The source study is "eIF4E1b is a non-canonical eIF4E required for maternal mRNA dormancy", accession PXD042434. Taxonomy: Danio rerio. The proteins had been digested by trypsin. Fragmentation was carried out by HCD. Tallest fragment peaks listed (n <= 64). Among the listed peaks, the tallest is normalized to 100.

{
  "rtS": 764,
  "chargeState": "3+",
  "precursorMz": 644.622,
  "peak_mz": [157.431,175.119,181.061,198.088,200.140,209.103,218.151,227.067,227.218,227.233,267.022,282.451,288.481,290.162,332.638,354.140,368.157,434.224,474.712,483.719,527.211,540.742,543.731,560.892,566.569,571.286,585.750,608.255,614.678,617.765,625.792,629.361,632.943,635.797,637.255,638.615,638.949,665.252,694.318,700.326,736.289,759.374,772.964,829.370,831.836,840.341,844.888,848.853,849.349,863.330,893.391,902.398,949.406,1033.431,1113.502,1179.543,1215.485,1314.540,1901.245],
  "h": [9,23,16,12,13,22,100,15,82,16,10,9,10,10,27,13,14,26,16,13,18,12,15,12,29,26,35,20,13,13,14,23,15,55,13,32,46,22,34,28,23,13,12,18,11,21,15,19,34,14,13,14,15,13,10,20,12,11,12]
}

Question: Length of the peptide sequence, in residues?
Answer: Number of residues: 17.

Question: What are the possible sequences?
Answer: QDDSVHAVNHEEHTDAK - high

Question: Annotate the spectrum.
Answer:
218.151	y2 +AK
434.224	y4 +TD
571.286	y5 +H
700.326	y6 +E
829.370	y7 +E
540.742	y9^2 +NH
1179.543	y10 +V
625.792	y11^2 +A
694.318	y12^2 +H
844.888	y15^2 +DSV
902.398	y16^2 +D
483.719	b9^2
200.140	y2-18
209.103	y4-17^2
227.067	b2-17
527.211	b5-18
665.252	b6-17
332.638	b6-18^2
736.289	b7-17
368.157	b7-18^2
949.406	b9-17
474.712	b9-18^2
543.731	b10-17^2
608.255	b11-17^2
848.853	b15-18^2
849.349	b15-17^2
638.615	prec-18^3
638.949	prec-17^3
354.140	int. HTD

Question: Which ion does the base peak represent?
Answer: The peak at m/z 218.151 belongs to y2, i.e. the last 2 residues (AK), charge 1+.